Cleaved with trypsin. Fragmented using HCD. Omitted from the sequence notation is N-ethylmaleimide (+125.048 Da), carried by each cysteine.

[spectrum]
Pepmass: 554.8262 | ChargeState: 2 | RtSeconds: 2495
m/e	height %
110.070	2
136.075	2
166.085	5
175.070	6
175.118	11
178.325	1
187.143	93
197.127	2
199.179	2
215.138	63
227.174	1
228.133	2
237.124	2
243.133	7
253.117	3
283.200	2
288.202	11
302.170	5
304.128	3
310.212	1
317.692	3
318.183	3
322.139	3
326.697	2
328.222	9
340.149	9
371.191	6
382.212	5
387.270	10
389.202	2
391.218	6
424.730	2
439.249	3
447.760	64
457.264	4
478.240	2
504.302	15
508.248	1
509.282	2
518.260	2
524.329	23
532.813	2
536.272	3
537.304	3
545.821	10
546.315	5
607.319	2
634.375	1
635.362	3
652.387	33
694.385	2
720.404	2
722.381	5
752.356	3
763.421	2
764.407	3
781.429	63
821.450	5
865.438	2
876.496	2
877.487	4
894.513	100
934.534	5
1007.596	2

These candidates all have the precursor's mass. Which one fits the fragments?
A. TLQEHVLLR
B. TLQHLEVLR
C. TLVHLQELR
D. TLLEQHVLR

Candidate D. Matched b and y fragment ions: 9 for A, 11 for B, 9 for C and 18 for D.

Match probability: 0.99
Annotation: [(110.07, "imm H"), (175.12, "y1"), (187.14, "a2"), (197.13, "b2-H2O"), (199.18, "internal LL-CO"), (215.14, "b2"), (227.17, "internal LL"), (243.13, "internal LE"), (288.20, "y2"), (310.21, "b3-H2O"), (318.18, "y5-NH3++"), (326.70, "y5++"), (328.22, "b3"), (371.19, "internal LEQ"), (382.21, "y6-H2O++"), (387.27, "y3"), (391.22, "y6++"), (439.25, "b4-H2O"), (447.76, "y7++"), (457.26, "b4"), (504.30, "y8++"), (508.25, "internal LEQH"), (524.33, "y4"), (545.82, "precursor-H2O++"), (546.32, "precursor-NH3++"), (635.36, "y5-NH3"), (652.39, "y5"), (694.39, "a6"), (722.38, "b6"), (763.42, "y6-H2O"), (764.41, "y6-NH3"), (781.43, "y6"), (821.45, "b7"), (876.50, "y7-H2O"), (877.49, "y7-NH3"), (894.51, "y7"), (934.53, "b8"), (1007.60, "y8")]